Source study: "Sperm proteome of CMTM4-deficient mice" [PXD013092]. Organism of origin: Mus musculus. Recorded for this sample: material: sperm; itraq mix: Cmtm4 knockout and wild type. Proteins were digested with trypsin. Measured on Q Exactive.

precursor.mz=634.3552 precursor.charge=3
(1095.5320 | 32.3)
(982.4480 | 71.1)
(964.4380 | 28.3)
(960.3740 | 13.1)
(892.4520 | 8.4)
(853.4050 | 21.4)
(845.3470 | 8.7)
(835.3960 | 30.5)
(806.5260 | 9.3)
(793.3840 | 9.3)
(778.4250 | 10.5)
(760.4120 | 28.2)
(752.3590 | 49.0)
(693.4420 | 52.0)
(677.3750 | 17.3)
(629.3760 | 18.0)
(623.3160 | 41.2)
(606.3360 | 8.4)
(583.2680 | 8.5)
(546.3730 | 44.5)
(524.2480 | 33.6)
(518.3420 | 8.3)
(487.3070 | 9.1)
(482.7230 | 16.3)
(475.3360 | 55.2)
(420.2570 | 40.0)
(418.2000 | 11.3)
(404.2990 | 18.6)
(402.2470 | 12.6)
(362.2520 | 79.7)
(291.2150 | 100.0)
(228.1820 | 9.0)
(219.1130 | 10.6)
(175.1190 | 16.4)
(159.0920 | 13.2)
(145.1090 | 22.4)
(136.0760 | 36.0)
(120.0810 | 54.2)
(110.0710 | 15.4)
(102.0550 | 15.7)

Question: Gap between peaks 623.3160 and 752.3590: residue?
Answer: The spacing comes out at 129.0430. That corresponds to glutamate (E), residue mass 129.0426.

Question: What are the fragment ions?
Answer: 291.2150 = y_1+ +K[+144.1021]; 362.2520 = y_2+ +A; 475.3360 = y_3+ +L; 546.3730 = y_4+ +A; 693.4420 = y_5+ +F; 806.5260 = y_6+ +I; 524.2480 = b_3+ +[+144.1021]-ESY; 623.3160 = b_4+ +V; 752.3590 = b_5+ +E; 853.4050 = b_6+ +T; 982.4480 = b_7+ +E; 1095.5320 = b_8+ +L; 835.3960 = b_6-H2O+; 964.4380 = b_7-H2O+; 219.1130 = internal-FA; 102.0550 = immonium E; 120.0810 = immonium F; 136.0760 = immonium Y; 145.1090 = whole tag

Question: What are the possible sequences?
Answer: [+144.1021]-ESYVETELIFALAK[+144.1021], near certain

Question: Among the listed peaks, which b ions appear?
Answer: b3, b4, b5, b6, b7 and b8.

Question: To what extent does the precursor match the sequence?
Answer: The computed m/z is 634.3552; the error is therefore 0.0 ppm.